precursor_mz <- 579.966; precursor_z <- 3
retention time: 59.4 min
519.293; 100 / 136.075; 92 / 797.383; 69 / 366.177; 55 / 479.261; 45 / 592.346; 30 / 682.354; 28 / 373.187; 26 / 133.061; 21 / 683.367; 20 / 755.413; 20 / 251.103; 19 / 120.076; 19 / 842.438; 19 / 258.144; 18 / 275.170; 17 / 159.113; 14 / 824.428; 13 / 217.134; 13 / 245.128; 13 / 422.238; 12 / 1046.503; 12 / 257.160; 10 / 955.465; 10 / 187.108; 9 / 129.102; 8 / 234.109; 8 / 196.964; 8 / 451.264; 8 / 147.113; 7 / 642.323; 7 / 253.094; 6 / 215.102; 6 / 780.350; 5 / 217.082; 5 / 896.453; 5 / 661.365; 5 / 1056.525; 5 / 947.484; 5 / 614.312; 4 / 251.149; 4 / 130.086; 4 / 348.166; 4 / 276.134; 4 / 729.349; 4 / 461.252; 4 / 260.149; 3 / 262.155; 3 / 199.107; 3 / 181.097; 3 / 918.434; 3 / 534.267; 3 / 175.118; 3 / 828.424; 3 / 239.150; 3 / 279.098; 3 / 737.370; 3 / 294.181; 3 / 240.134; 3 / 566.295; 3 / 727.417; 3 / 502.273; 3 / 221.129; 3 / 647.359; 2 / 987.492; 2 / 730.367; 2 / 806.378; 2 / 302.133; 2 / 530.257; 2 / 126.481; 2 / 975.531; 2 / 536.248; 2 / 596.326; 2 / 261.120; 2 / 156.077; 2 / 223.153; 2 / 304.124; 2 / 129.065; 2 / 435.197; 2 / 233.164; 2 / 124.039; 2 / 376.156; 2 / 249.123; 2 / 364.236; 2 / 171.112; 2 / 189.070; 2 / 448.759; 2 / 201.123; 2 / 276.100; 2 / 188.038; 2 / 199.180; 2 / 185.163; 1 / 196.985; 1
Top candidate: IDHILYSVDYPFQK (99%)
PTMs: none | Explained intensity: 77% | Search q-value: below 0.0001 | Protein: Amidohydrolase-related domain-containing protein (SMACR_07409, A0A8S8ZNG3) | Order not shown by the fragments: I1-H3
Fragment assignments: y1-18 (129.102), y1-17 (130.086), imm Y (136.075), y1 (147.113), internal-SV-28 (159.113), internal-SV (187.108), a2 (201.123), internal-VD (215.102), internal-PF-28 (217.134), internal-HI-28 (223.153), b4^2+ (240.134), internal-PF (245.128), internal-YS (251.103), internal-HI (251.149), internal-DH (253.094), y2-18 (257.160), y2-17 (258.144), y4^2+ (260.149), y2 (275.170), internal-FQ (276.134), internal-DY (279.098), internal-SVD (302.133), b3-18 (348.166), internal-HIL (364.236), b3 (366.177), internal-PFQ (373.187), y3 (422.238), a4 (451.264), b4-18 (461.252), b4 (479.261), y4 (519.293), internal-YPFQ (536.248), b5 (592.346), y5 (682.354), a6 (727.417), b6 (755.413), y6-17 (780.350), y6 (797.383), b7-18 (824.428), b7 (842.438), y7 (896.453), b9 (1056.525)

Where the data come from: Organism(s): Sordaria macrospora. Conditions of this sample: strain: R19027 (wild type); genotype: wild type; genome: PRJNA391581; material: mycelium; time: 7 days; medium: BMM liquid medium; method: trypsin digestion, pH 8. Protease for the digest: trypsin.